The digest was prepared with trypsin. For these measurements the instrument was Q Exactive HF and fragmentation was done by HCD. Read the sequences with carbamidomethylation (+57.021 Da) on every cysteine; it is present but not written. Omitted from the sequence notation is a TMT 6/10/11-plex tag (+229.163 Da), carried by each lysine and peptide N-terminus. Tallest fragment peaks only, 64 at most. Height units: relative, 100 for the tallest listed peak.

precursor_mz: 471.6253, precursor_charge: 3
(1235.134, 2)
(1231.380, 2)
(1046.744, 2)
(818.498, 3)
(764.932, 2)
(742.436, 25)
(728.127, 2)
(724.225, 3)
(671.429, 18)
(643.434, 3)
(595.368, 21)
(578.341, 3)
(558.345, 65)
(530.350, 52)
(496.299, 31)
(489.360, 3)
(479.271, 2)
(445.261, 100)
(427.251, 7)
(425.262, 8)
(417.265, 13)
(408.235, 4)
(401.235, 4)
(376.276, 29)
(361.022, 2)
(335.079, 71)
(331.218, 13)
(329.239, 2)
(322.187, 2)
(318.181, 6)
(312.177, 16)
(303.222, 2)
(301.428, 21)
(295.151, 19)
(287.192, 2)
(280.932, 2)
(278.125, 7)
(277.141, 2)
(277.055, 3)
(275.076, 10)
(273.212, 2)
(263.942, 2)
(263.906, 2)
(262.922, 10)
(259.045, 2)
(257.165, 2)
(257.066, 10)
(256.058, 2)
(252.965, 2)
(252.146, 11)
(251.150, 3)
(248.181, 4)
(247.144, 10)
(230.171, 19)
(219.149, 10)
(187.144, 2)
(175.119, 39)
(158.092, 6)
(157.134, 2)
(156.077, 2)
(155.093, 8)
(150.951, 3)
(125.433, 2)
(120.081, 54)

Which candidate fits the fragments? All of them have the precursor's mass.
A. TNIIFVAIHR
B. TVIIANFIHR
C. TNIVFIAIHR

Candidate A: TNIIFVAIHR.

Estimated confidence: 0.99
Ion assignments: Imm-F (120.081), y1-NH3 (158.092), y1 (175.119), internal-FV-CO (219.149), cleaved tag (230.171), internal-FV (247.144), internal-IH (251.150), y2-NH3 (295.151), a1 (303.222), y2 (312.177), internal-FVA (318.181), internal-AIH (322.187), b1 (331.218), y3-NH3 (408.235), a2 (417.265), y3 (425.262), b2-H2O (427.251), b2 (445.261), y4-NH3 (479.271), y4 (496.299), a3 (530.350), b3 (558.345), y5-NH3 (578.341), y5 (595.368), a4 (643.434), b4 (671.429), y6 (742.436), b5 (818.498)